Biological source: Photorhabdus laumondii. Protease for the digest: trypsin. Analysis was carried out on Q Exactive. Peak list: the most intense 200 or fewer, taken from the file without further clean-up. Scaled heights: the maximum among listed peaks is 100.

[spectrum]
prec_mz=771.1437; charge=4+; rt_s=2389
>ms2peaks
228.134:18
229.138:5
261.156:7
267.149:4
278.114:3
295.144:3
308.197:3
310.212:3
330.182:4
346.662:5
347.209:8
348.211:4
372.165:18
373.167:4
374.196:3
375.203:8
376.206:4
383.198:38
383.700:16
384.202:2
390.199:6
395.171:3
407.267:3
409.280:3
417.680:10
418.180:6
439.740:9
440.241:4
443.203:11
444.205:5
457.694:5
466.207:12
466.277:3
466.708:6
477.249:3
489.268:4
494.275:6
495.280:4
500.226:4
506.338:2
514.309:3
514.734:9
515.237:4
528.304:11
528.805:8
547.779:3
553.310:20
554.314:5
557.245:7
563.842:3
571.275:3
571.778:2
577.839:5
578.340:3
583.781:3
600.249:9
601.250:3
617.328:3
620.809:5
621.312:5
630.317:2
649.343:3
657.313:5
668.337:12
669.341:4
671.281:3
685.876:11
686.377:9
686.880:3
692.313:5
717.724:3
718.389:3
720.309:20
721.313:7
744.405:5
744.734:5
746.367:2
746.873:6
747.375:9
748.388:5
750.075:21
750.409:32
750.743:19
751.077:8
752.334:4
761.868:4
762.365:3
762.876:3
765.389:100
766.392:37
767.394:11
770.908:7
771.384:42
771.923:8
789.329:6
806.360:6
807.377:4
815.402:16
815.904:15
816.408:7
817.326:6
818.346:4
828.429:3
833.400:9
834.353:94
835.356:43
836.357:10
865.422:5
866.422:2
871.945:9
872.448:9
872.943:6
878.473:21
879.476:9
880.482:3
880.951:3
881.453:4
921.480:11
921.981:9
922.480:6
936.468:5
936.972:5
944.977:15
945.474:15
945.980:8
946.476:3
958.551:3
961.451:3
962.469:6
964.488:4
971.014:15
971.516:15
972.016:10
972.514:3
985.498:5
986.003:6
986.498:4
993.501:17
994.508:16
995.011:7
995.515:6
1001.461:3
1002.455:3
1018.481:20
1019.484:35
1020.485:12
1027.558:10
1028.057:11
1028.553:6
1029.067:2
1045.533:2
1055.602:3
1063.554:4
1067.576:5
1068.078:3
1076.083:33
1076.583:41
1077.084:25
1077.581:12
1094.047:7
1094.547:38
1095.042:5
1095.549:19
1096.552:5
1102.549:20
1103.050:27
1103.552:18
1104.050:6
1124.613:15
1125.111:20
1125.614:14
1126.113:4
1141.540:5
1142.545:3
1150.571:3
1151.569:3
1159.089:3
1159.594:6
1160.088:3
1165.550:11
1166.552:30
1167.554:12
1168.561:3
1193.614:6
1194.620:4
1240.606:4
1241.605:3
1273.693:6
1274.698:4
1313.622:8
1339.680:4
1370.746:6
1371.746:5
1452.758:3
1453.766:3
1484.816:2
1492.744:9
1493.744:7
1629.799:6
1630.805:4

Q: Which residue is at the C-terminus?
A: The residue is arginine (R).

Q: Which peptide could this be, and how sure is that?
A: YAHAGGYNPPIVVIHGNQVTDLPDSYKR
Match confidence: very high, 99%
Close rivals: nothing close

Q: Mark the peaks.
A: 466.277 -> y3+ | 553.310 -> y4+ | 668.337 -> y5+ | 765.389 -> y6+ | 383.198 -> y6++ | 878.473 -> y7+ | 439.740 -> y7++ | 993.501 -> y8+ | 1094.547 -> y9+ | 547.779 -> y9++ | 1193.614 -> y10+ | 1492.744 -> y13+ | 746.873 -> y13++ | 1629.799 -> y14+ | 815.402 -> y14++ | 871.945 -> y15++ | 921.480 -> y16++ | 971.014 -> y17++ | 1027.558 -> y18++ | 1076.083 -> y19++ | 717.724 -> y19+++ | 1124.613 -> y20++ | 750.075 -> y20+++ | 372.165 -> b3+ | 443.203 -> b4+ | 500.226 -> b5+ | 557.245 -> b6+ | 720.309 -> b7+ | 834.353 -> b8+ | 417.680 -> b8++ | 466.207 -> b9++ | 514.734 -> b10++ | 1141.540 -> b11+ | 571.275 -> b11++ | 1240.606 -> b12+ | 620.809 -> b12++ | 1339.680 -> b13+ | 1452.758 -> b14+ | 880.951 -> b17++ | 944.977 -> b18++ | 630.317 -> b18+++ | 1102.549 -> b21++ | 1159.089 -> b22++ | 747.375 -> y6-H2O+ | 374.196 -> y6-H2O++ | 1067.576 -> y19-NH3++ | 817.326 -> b8-NH3+ | 457.694 -> b9-NH3++ | 936.468 -> b18-NH3++ | 985.498 -> b19-H2O++ | 1150.571 -> b22-NH3++ | 692.313 -> a7+ | 806.360 -> a8+ | 278.114 -> internal YN | 308.197 -> internal PPI | 310.212 -> internal PIV | 407.267 -> internal PPIV | 409.280 -> internal PIVV | 444.205 -> internal QVTD | 506.338 -> internal PPIVV | 373.167 -> b3+ 13C | 383.700 -> y6++ 13C | 384.202 -> y6++ 13C2 | 418.180 -> b8++ 13C | 440.241 -> y7++ 13C | 466.708 -> b9++ 13C | 515.237 -> b10++ 13C | 554.314 -> y4+ 13C | 571.778 -> b11++ 13C | 621.312 -> b12++ 13C | 669.341 -> y5+ 13C | 721.313 -> b7+ 13C | 748.388 -> y6-H2O+ 13C | 750.409 -> y20+++ 13C | 750.743 -> y20+++ 13C2 | 751.077 -> y20+++ 13C3 | 766.392 -> y6+ 13C | 767.394 -> y6+ 13C2 | 807.377 -> a8+ 13C | 815.904 -> y14++ 13C | 816.408 -> y14++ 13C2 | 835.356 -> b8+ 13C | 836.357 -> b8+ 13C2 | 872.448 -> y15++ 13C | 872.943 -> y15++ 13C2 | 879.476 -> y7+ 13C | 880.482 -> y7+ 13C2 | 881.453 -> b17++ 13C | 921.981 -> y16++ 13C | 922.480 -> y16++ 13C2 | 936.972 -> b18-NH3++ 13C | 945.474 -> b18++ 13C | 945.980 -> b18++ 13C2 | 946.476 -> b18++ 13C3 | 971.516 -> y17++ 13C | 972.016 -> y17++ 13C2 | 972.514 -> y17++ 13C3 | 986.003 -> b19-H2O++ 13C | 986.498 -> b19-H2O++ 13C2 | 994.508 -> y8+ 13C | 995.515 -> y8+ 13C2 | 1028.057 -> y18++ 13C | 1028.553 -> y18++ 13C2 | 1029.067 -> y18++ 13C3 | 1068.078 -> y19-NH3++ 13C | 1076.583 -> y19++ 13C | 1077.084 -> y19++ 13C2 | 1077.581 -> y19++ 13C3 | 1095.549 -> y9+ 13C | 1096.552 -> y9+ 13C2 | 1103.050 -> b21++ 13C | 1103.552 -> b21++ 13C2 | 1104.050 -> b21++ 13C3 | 1125.111 -> y20++ 13C | 1125.614 -> y20++ 13C2 | 1126.113 -> y20++ 13C3 | 1142.545 -> b11+ 13C | 1159.594 -> b22++ 13C | 1160.088 -> b22++ 13C2 | 1194.620 -> y10+ 13C | 1241.605 -> b12+ 13C | 1453.766 -> b14+ 13C | 1493.744 -> y13+ 13C | 1630.805 -> y14+ 13C
Likely interfering peptide: GGLFFGQSEQVENK/2 at m/z 770.38, with 228.134 -> b3+ | 261.156 -> y2+ | 375.203 -> b4+ | 390.199 -> y3+ | 489.268 -> y4+ | 617.328 -> y5+ | 746.367 -> y6+ | 833.400 -> y7+ | 961.451 -> y8+ | 1018.481 -> y9+ | 1165.550 -> y10+